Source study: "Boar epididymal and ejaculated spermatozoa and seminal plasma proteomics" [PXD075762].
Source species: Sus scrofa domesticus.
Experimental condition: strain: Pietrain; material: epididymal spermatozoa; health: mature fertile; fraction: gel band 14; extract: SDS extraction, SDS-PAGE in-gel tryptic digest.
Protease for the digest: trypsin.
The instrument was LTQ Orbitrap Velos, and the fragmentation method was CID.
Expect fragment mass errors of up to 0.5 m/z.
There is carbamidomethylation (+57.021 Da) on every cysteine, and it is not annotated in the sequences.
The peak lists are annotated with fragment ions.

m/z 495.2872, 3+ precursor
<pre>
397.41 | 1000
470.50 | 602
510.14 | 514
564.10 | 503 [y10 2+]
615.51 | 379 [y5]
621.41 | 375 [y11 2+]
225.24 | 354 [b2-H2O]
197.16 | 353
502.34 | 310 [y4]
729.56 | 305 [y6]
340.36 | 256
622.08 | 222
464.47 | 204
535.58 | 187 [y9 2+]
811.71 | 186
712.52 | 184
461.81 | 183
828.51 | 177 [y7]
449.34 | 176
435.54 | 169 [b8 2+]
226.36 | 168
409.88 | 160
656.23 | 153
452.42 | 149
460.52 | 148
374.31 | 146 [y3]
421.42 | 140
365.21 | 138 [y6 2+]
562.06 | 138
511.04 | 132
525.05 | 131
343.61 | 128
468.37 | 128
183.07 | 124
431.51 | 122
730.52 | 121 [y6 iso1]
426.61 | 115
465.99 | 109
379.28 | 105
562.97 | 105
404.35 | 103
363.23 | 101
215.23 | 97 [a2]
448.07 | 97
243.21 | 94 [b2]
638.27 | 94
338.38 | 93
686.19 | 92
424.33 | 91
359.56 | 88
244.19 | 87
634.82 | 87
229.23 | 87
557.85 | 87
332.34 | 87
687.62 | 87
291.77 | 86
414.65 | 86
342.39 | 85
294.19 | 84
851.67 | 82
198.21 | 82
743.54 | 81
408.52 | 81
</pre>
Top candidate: ELDGIKVNLQNLK [confident, 99%]
Chemical formula: C65H114N18O21 | Monoisotopic mass: 1482.8406 Da | Bonds covered: 8 of 12 | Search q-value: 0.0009